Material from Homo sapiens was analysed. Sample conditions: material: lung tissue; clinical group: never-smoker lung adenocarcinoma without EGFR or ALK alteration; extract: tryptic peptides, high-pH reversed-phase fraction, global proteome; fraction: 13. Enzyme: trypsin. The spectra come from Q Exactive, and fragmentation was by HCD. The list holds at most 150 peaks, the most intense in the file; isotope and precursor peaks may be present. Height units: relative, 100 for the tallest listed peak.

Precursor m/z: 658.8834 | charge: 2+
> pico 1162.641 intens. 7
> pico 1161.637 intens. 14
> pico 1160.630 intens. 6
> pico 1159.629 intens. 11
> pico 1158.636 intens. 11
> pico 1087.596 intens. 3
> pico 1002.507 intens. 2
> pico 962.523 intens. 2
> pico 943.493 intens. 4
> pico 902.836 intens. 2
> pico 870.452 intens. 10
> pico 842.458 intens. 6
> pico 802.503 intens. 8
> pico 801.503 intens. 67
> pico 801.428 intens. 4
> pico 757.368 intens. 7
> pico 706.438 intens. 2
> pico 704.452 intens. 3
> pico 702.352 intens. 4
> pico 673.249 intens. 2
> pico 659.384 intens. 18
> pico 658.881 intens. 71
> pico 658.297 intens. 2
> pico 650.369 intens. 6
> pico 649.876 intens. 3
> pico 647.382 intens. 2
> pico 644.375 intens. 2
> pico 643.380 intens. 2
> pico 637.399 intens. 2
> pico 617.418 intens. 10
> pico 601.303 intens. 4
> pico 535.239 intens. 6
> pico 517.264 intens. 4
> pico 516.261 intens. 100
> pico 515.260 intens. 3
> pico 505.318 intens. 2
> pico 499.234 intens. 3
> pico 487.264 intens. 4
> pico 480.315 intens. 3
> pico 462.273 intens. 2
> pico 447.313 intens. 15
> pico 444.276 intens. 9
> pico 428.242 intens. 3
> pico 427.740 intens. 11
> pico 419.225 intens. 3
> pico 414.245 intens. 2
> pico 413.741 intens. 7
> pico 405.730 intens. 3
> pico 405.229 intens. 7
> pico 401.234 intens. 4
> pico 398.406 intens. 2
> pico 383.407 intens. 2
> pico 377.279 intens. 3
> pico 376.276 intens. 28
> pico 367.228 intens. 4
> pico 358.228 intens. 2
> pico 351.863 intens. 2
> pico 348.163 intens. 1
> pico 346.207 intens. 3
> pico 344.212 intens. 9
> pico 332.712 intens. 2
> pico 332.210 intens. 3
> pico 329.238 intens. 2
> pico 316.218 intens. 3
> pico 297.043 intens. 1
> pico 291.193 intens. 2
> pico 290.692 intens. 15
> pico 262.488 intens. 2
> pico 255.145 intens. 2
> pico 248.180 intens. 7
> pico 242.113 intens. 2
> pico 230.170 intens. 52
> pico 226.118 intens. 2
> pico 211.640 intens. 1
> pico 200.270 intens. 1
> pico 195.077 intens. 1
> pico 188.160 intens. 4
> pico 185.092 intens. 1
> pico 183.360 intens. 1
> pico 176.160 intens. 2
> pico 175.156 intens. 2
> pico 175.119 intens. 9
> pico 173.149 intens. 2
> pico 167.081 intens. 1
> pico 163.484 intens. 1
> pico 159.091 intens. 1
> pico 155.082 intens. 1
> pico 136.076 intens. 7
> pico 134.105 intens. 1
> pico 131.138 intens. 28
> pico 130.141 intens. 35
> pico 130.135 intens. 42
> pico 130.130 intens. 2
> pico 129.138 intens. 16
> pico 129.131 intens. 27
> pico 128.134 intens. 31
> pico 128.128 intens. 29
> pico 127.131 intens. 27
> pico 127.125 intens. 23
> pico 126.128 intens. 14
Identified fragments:
- 376.28: y1 +K[+229.1629]
- 447.31: y2 +A
- 617.42: y4 +GL
- 704.45: y5 +S
- 801.50: y6 +P
- 344.21: b1 +[+229.1629]-N
- 401.23: b2 +G
- 516.26: b3 +D
- 757.37: b6 +PSG
- 870.45: b7 +L
- 499.23: b3-NH3
- 316.22: a1
- 842.46: a7
- 649.88: precursor-H2O^2
- 650.37: precursor-NH3^2
- 658.88: precursor^2
- 167.08: int(PS-H2O)
- 185.09: int(PS)
- 242.11: int(PSG)
- 230.17: tag ion
- 126.13: reporter
- 127.13: reporter
- 127.13: reporter
- 128.13: reporter
- 128.13: reporter
- 129.13: reporter
- 129.14: reporter
- 130.13: reporter
- 130.14: reporter
- 130.14: reporter
- 131.14: reporter
- 377.28: y1 13C
- 517.26: b3 13C
- 659.38: precursor^2 13C
- 802.50: y6 13C
Rank 1: [+229.1629]-NGDPSGLAK[+229.1629] - near certain
Mods: a TMT 6/10/11-plex tag on the N-terminus and a TMT 6/10/11-plex tag on K9 | Formula: C51[13C]8H99N13[15N]2O18 | Error: +1.6 ppm | Backbone bonds with an ion: 8 of 8 | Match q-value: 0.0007 | Organism: Homo sapiens | Residues the ladder does not order: none